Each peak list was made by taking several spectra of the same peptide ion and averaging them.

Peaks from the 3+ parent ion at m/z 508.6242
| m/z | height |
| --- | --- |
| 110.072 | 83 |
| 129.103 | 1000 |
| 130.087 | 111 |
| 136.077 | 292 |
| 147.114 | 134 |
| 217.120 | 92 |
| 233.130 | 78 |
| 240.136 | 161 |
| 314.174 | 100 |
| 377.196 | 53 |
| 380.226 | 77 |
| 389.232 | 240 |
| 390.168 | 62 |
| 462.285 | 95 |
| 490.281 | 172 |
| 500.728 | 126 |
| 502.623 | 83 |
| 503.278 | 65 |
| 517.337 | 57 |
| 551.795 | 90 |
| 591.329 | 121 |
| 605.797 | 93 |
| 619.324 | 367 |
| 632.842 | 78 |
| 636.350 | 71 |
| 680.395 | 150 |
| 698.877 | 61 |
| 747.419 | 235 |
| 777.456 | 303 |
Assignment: RYGIEKPYEKLK [very strong, 99%]
Mods: none; Chemical formula: C71H114N18O19; Source protein: Adenylosuccinate lyase (purB, P0AB89)
Fragment assignments: 147.114 = y1 +K, 517.337 = y4 +EKL, 777.456 = y6 +PY, 389.232 = y6++, 377.196 = b3 +RYG, 490.281 = b4 +I, 619.324 = b5 +E, 747.419 = b6 +K, 632.842 = b10++, 129.103 = y1-H2O, 130.087 = y1-NH3, 380.226 = y6-H2O++, 462.285 = a4, 591.329 = a5, 502.623 = p-H2O+++, 390.168 = internal PYE, 136.077 = Imm-Y

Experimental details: Biological source: Escherichia coli. Fragmented by HCD.